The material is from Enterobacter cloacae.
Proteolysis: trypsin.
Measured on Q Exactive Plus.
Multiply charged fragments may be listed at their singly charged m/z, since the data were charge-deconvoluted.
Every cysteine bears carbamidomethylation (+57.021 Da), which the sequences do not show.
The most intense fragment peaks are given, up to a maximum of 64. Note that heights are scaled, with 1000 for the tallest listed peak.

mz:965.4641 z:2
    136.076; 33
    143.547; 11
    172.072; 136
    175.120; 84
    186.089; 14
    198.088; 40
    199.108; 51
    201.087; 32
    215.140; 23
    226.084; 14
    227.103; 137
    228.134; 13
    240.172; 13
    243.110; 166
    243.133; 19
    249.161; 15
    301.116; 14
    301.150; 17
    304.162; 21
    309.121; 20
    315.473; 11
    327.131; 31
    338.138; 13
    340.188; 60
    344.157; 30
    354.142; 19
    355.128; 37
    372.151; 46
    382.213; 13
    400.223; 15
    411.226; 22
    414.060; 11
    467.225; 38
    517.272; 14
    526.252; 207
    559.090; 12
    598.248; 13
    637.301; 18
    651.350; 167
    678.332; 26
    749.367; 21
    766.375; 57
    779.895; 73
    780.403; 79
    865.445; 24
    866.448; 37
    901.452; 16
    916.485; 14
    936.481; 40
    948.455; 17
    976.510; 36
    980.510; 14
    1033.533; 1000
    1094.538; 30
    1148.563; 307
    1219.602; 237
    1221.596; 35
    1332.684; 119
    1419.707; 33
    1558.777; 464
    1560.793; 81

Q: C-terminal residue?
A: Residue: arginine (R).

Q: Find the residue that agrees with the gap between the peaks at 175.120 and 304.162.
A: That is a gap of 129.042, so it matches glutamate (E) (residue mass 129.043).

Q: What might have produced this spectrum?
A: GNAEPELADPAVDAIYER - 0.99

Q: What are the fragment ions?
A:
  175.12 y1 +R
  304.16 y2 +E
  467.23 y3 +Y
  651.35 y5 +AI
  766.38 y6 +D
  865.45 y7 +V
  936.48 y8 +A
  1033.53 y9 +P
  517.27 y9 2+
  1148.56 y10 +D
  1219.60 y11 +A
  1332.68 y12 +L
  1558.78 y14 +PE
  779.90 y14 2+
  172.07 b2 +GN
  243.11 b3 +A
  372.15 b4 +E
  598.25 b6 +PE
  226.08 b3-NH3
  354.14 b4-H2O
  355.13 b4-NH3
  344.16 a4
  186.09 int NA
  199.11 int EP-CO
  201.09 int AE
  215.14 int EL-CO
  227.10 int EP
  243.13 int EL
  340.19 int PEL
  411.23 int PELA
  526.25 int PELAD
  136.08 Imm-Y
  780.40 y14 2+ M+1

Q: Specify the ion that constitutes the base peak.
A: The peak at m/z 1033.533 comes from y9, that is, the last 9 residues (PAVDAIYER), charge 1+.

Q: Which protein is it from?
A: protein O-GlcNAc transferase (HWQ14_13485, A0A7H8UL77), residues 512 to 529.

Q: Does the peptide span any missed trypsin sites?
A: Zero missed sites.